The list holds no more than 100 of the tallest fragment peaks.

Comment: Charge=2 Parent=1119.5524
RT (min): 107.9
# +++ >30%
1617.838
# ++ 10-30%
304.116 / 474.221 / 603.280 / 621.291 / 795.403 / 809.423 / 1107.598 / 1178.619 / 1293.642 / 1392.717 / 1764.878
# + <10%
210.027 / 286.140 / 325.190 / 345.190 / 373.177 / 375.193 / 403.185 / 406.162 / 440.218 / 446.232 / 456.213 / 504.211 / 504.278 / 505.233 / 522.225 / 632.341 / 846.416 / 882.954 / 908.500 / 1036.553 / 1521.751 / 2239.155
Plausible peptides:
- TSDVAFPGAVDAAQLYQQSAAK: 99%
Modifications: none
Calculated mass: 2237.0964 Da
Explained intensity: 90%
Bond coverage: 13 of 21
Neutral mass: 2237.090 Da
Matched peaks: 504.278 y5, 632.341 y6, 795.403 y7, 908.500 y8, 1036.553 y9, 1107.598 y10, 1178.619 y11, 1293.642 y12, 1392.717 y13, 1617.838 y16, 809.423 y16++, 1764.878 y17, 882.954 y17++, 304.116 b3, 403.185 b4, 474.221 b5, 621.291 b6, 846.416 b9, 456.213 b5-H2O, 603.280 b6-H2O, 375.193 a4, 286.140 DVA internal, 325.190 PGAV internal, 373.177 SDVA internal, 440.218 PGAVD internal

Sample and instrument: The proteins were cleaved with trypsin. Spectra were acquired on Q Exactive.